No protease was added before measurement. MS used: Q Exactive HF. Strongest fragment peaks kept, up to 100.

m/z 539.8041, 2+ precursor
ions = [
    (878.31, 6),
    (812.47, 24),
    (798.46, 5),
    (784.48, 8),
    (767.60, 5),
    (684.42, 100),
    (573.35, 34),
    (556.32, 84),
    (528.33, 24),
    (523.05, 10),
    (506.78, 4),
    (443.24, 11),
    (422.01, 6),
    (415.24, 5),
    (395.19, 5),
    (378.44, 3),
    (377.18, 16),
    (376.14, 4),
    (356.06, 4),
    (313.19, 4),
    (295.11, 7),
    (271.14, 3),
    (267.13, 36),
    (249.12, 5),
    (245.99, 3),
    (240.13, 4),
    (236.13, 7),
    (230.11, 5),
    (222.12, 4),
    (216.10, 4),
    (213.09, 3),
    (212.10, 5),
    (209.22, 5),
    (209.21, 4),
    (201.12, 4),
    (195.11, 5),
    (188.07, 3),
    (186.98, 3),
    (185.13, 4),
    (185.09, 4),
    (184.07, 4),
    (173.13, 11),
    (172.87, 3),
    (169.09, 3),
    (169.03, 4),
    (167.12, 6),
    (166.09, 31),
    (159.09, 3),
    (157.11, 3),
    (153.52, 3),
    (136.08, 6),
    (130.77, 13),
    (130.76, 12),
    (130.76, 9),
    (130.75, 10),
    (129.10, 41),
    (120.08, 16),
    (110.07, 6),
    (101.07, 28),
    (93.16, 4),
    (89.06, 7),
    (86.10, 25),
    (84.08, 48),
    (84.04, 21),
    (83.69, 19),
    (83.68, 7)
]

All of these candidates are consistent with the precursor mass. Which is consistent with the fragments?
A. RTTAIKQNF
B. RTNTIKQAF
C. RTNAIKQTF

The answer is C. Number of matched b and y ions: 1 for A, 1 for B and 8 for C.

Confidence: 0.99
Peak assignments:
| m/z | ion |
|---|---|
| 84.04 | imm. Q-NH3 |
| 84.08 | imm. K-NH3 |
| 86.10 | imm. L/I |
| 101.07 | imm. Q |
| 120.08 | imm. F |
| 166.09 | y1 |
| 185.13 | int AI |
| 212.10 | int QT-H2O |
| 216.10 | int TN |
| 222.12 | b4 2+ |
| 230.11 | int QT |
| 249.12 | y2-H2O |
| 267.13 | y2 |
| 377.18 | y3-H2O |
| 395.19 | y3 |
| 415.24 | a4 |
| 443.24 | b4 |
| 528.33 | a5 |
| 556.32 | b5 |
| 684.42 | b6 |
| 784.48 | a7 |
| 812.47 | b7 |